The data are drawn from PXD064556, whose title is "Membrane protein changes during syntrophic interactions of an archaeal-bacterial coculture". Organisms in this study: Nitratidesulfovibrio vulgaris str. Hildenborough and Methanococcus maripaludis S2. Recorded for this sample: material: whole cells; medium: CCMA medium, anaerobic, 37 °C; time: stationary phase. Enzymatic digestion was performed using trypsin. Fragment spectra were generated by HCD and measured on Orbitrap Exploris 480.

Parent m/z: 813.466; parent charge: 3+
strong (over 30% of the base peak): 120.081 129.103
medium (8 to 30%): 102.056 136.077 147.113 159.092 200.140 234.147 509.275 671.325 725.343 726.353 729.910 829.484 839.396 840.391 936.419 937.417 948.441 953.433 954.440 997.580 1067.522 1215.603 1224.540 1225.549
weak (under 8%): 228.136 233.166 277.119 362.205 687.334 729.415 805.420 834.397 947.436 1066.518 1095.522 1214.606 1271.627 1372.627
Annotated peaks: imm(E) at 102.056, imm(F) at 120.081, y(1)-H2O at 129.103, y(1) at 147.113, internal-GGL at 228.136, y(7) at 829.484, y(9) at 997.580
Possible identities:
  VTQKPEIISFAGGLPAPELFPVK (confidence 60%)
Observed mass: 2437.376 Da
Another precursor seems to contribute: AKGQWDFNFEFLNNTDFQSK, 3+, precursor 812.72. Ions: b(2) at 200.140, y(2) at 234.147, y(3) at 362.205, y(4) at 509.275, y(6) at 725.343, b(8) at 947.436, y(8) at 953.433, y(9) at 1066.518